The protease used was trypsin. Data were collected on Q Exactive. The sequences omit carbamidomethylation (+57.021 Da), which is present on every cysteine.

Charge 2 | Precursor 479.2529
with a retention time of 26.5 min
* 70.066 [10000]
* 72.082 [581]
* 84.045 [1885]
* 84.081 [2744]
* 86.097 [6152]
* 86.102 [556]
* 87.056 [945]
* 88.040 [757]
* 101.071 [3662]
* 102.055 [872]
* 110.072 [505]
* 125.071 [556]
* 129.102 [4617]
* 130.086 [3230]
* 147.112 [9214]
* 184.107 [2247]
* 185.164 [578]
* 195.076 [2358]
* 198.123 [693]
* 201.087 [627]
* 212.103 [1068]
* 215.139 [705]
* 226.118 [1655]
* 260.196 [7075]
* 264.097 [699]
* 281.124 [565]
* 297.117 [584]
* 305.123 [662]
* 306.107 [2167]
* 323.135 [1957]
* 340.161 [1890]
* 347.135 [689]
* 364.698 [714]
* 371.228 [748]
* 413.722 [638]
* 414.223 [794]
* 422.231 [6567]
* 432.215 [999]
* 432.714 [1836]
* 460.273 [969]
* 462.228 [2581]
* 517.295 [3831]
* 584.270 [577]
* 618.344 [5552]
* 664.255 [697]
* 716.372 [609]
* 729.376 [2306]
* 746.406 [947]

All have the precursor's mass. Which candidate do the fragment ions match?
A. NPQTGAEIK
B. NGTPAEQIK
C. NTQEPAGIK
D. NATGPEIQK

Answer: A, NPQTGAEIK.

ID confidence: 99%
Marked peaks: y(1) +K at 147.112, y(2) +I at 260.196, y(4) +AE at 460.273, y(5) +G at 517.295, y(6) +T at 618.344, y(7) +Q at 746.406, y(8)++ +P at 422.231, b(2) +NP at 212.103, b(3) +Q at 340.161, y(1)-H2O at 129.102, y(1)-NH3 at 130.086, y(3)-H2O at 371.228, y(7)-NH3 at 729.376, y(7)-H2O++ at 364.698, y(8)-NH3++ at 413.722, b(2)-NH3 at 195.076, b(3)-NH3 at 323.135, a(1) at 87.056, a(2) at 184.107, int. PQ-CO at 198.123, int. AE at 201.087, int. PQ at 226.118, int. PQTGAE at 584.270, imm. P at 70.066, imm. E-H2O at 84.045, imm. K-NH3 at 84.081, imm. L/I at 86.097, imm. Q at 101.071, imm. E at 102.055